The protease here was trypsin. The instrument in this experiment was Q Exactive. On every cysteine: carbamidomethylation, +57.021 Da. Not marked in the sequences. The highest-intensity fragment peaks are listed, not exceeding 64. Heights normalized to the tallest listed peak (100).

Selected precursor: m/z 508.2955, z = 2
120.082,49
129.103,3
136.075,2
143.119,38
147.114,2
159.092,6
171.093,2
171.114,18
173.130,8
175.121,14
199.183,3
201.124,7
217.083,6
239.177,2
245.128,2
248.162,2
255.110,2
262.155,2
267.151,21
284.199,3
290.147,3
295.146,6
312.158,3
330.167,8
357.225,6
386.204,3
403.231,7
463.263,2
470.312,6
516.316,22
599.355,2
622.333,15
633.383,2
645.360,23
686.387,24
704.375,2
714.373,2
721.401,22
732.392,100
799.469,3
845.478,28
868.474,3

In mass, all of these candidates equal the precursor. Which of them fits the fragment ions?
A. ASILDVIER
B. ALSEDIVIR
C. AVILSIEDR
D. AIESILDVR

C

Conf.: probable
Assignments: {"143.119": "a2", "171.114": "b2", "173.130": "internal LS-CO", "175.121": "y1", "201.124": "internal LS", "284.199": "b3", "290.147": "y2", "312.158": "internal SIE-H2O", "330.167": "internal SIE", "732.392": "y6", "845.478": "y7"}